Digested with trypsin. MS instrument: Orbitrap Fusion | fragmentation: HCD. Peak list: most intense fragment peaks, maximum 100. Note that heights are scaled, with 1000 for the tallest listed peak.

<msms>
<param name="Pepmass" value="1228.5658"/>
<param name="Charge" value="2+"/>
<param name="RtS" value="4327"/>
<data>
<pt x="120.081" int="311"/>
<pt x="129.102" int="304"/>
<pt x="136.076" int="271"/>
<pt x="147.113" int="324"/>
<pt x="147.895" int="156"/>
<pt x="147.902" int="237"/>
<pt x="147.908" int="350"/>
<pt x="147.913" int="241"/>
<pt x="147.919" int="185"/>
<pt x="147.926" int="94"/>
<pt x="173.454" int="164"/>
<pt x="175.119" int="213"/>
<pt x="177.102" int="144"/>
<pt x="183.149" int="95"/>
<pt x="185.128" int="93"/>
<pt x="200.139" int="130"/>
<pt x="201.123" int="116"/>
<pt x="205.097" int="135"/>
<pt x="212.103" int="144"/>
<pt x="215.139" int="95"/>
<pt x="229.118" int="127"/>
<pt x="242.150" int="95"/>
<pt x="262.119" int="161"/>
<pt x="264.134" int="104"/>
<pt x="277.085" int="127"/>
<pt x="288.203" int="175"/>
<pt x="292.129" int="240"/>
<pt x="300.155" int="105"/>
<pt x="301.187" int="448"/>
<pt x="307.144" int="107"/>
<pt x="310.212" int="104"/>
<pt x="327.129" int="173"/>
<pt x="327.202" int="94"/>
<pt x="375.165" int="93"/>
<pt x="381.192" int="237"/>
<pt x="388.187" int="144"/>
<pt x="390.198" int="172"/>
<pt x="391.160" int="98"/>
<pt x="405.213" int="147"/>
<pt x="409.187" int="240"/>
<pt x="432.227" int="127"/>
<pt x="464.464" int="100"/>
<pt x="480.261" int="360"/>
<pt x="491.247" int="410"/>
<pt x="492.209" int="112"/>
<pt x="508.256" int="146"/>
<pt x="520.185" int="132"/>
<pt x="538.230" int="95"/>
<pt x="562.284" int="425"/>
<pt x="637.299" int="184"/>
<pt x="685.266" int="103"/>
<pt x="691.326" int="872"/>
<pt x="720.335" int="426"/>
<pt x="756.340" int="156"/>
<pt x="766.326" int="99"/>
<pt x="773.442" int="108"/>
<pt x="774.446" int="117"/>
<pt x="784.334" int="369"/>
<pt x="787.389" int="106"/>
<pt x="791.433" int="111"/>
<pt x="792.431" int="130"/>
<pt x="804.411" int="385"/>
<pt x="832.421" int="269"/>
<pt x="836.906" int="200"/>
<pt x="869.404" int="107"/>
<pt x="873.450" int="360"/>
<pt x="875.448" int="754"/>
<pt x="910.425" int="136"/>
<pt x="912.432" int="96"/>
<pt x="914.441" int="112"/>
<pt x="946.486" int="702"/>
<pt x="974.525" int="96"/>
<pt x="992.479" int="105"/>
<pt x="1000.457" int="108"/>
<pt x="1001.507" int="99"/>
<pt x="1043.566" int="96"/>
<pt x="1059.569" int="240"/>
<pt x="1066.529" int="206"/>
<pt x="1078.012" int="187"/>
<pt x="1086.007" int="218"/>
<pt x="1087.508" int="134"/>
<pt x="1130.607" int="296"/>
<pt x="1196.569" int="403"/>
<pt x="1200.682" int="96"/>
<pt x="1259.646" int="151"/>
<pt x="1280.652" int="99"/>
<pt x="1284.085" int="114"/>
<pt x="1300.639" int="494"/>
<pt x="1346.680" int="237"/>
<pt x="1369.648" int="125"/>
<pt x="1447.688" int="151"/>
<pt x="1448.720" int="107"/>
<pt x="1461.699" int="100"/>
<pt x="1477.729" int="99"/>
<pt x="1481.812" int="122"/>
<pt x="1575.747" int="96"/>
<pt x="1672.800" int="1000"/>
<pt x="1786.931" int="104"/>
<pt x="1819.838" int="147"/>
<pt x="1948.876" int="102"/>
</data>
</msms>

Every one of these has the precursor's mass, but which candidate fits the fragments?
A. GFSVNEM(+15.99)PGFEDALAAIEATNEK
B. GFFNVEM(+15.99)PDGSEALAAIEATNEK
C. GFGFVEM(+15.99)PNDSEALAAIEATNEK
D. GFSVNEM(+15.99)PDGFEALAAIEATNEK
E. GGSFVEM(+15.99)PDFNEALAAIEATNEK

Chosen: C (GFGFVEM(+15.99)PNDSEALAAIEATNEK).

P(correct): 99%
Interpreted peaks: {"120.08": "imm. F", "129.10": "y1-H2O", "147.11": "y1", "177.10": "a2", "185.13": "internal AL", "201.12": "internal VE-CO", "205.10": "b2", "212.10": "internal PN", "229.12": "internal VE", "262.12": "b3", "277.09": "internal EM(+15.99)", "327.13": "internal PND", "327.20": "internal ALAA", "381.19": "a4", "390.20": "y3", "409.19": "b4", "480.26": "a5", "491.25": "y4", "508.26": "b5", "562.28": "y5", "637.30": "b6", "691.33": "y6", "720.34": "b7-CH4SO", "756.34": "a7", "766.33": "b7-H2O", "784.33": "b7", "787.39": "y7-NH3", "804.41": "y7", "836.91": "y16++", "875.45": "y8", "910.43": "y17++", "946.49": "y9", "1059.57": "y10", "1130.61": "y11", "1196.57": "precursor-CH4SO++", "1259.65": "y12", "1346.68": "y13", "1461.70": "y14", "1575.75": "y15", "1672.80": "y16", "1819.84": "y17", "1948.88": "y18"}